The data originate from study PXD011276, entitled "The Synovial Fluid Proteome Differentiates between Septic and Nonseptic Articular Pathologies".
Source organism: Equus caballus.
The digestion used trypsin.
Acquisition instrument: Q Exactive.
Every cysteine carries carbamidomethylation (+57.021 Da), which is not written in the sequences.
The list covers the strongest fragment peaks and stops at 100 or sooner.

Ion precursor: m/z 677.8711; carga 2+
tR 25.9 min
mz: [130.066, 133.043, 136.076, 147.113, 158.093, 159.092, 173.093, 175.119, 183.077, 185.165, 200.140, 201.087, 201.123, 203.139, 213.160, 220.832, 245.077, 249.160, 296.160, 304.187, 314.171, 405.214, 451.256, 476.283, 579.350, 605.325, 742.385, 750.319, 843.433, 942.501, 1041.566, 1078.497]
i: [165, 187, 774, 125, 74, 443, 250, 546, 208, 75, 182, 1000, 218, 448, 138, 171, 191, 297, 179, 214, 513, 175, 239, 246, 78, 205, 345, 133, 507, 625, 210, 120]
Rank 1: EALVVTHESTIR (0.99)
Elemental formula: C58H99N17O20
Theoretical neutral mass: 1353.7252 Da
Error: +1.8 ppm
Explained intensity: 58%
Backbone bonds with an ion: 8 of 11
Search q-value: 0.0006
From protein: Fibrinogen gamma chain (FGG, F6W2Y1)
Protein positions: 123-134
Taxon: Equus caballus
Termini: one end was not made by the enzyme
Fragment matches: y1-NH3 at 158.09; a2 at 173.09; y1 at 175.12; b2-H2O at 183.08; int(LV-CO) at 185.17; b2 at 201.09; int(VT) at 201.12; int(LV) at 213.16; b3-H2O at 296.16; b3 at 314.17; y4 at 476.28; y5 at 605.33; y6 at 742.39; y7 at 843.43; y8 at 942.50; y9 at 1041.57